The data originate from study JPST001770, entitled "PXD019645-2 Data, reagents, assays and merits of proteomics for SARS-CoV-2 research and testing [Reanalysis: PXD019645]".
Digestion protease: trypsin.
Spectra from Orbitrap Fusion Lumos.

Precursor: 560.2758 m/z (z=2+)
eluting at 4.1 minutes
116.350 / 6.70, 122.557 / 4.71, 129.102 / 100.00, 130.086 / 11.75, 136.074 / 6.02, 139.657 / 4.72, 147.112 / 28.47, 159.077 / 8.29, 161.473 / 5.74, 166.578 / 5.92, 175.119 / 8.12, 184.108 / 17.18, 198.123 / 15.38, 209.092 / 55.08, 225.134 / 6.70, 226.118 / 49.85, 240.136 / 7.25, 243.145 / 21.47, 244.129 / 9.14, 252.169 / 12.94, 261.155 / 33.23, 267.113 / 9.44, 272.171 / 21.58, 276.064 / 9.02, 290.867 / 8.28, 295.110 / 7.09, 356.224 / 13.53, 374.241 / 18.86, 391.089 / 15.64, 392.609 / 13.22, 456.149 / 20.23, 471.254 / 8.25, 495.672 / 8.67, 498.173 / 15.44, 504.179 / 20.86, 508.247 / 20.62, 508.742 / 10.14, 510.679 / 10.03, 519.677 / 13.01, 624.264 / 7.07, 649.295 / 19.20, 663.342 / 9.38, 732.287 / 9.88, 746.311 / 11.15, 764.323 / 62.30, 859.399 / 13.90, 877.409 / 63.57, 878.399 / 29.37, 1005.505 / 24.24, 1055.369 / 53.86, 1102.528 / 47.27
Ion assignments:
ion	m/z
y1-H2O	129.102
y1-NH3	130.086
y1	147.112
b2-H2O	225.134
b2-NH3	226.118
b2	243.145
y2-NH3	244.129
y2	261.155
b3	356.224
y3	374.241
internal-DC(cam)D	391.089
b4	471.254
y5	649.295
b6	746.311
y6	764.323
b7	859.399
y7	877.409
y8	1005.505
Sequences that fit:
1. NKLDC(cam)DINK (99%)
PTMs: carbamidomethylation on C5; Chemical formula: C45H78N14O17S; Calculated mass: 1118.5390 Da; Bonds covered: 7 of 8; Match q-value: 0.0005; Neutral mass: 1118.537 Da